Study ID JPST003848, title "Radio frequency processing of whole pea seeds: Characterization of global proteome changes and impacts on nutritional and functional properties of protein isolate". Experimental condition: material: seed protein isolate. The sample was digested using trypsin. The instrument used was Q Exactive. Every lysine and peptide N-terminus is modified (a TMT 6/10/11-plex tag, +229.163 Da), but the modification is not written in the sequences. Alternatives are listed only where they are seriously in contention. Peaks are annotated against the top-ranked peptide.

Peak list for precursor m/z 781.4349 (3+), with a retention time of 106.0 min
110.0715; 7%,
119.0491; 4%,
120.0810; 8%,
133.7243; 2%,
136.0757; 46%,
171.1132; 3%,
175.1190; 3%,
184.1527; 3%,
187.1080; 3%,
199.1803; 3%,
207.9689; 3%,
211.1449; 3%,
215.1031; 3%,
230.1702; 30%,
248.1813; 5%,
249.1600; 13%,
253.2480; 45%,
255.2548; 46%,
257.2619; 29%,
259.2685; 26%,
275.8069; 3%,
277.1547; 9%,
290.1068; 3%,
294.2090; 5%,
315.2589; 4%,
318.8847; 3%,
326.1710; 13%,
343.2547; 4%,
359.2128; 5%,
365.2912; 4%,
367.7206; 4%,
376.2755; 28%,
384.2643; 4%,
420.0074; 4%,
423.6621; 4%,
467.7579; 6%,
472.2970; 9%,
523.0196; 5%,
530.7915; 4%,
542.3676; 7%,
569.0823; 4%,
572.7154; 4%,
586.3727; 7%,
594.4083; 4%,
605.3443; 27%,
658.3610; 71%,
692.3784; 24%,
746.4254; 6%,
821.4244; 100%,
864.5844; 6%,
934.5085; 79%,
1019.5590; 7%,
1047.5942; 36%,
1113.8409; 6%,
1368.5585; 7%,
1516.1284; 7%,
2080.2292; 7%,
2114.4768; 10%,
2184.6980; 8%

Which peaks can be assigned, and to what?
376.2755 [y1 +K] | 605.3443 [y4 +GGD] | 692.3784 [y5 +S] | 1019.5590 [y8 +IDV] | 359.2128 [b1 +E] | 472.2970 [b2 +L] | 658.3610 [b4 +AD] | 821.4244 [b5 +Y] | 934.5085 [b6 +I] | 1047.5942 [b7 +I] | 187.1080 [internal VS] | 215.1031 [internal DV] | 249.1600 [internal YI-CO] | 277.1547 [internal YI] | 136.0757 [imm Y] | 230.1702 [intact tag]

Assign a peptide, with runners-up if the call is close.
ELADYIIYIIDVSGGDK (prob. 99%)

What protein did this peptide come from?
Urease accessory protein G (KIW84_072301, A0A9D4ZX84, Pisum sativum), residues 180 to 196.